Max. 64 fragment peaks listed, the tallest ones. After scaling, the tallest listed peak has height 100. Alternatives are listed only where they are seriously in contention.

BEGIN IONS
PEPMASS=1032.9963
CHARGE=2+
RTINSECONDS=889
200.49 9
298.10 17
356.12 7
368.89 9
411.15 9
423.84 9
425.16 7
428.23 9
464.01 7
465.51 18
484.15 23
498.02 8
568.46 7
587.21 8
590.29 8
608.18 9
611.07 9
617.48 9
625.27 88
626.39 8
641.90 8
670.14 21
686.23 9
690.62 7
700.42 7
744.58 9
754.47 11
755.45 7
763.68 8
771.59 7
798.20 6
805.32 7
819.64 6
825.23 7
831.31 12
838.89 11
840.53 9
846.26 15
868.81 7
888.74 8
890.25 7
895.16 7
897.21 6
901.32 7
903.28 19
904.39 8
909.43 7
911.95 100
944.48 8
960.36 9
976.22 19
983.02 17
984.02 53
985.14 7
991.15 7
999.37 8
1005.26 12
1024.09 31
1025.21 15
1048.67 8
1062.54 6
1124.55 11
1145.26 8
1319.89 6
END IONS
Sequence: ELPAEAN(+0.98)GGAEEAAEPPKQR (95%)
Modifications: deamidation on N7 | Calculated monoisotopic mass: 2063.9760 Da | Share of listed intensity explained: 37% | Cleavages seen: 9 of 19 | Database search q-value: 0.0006 | From protein: Recombination repair protein 1 (Rrp1, P27864) | Residues: 165-184 | Organism: Drosophila melanogaster | Precursor neutral mass: 2063.978 Da | Order taken from the database: E1-L2, P3-A4, E5-A6, A10-A13, P16-R20
Fragment matches:
411.15 → b(4)
608.18 → y(5)-NH3
611.07 → b(6)
625.27 → y(5)
626.39 → y(5) isotope
641.90 → y(12)²⁺
670.14 → y(13)²⁺
754.47 → y(6)
825.23 → y(7)
840.53 → b(9)
911.95 → y(18)²⁺
1024.09 → precursor-H2O²⁺

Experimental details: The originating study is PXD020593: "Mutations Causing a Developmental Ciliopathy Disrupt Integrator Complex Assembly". Species in the dataset: Drosophila melanogaster and Homo sapiens. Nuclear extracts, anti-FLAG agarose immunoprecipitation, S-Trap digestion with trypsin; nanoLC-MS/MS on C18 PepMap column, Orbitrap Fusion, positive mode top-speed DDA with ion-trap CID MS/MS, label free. Protein cleavage by trypsin. Instrument: Orbitrap Fusion. Fragment m/z values are accurate only to about 0.5.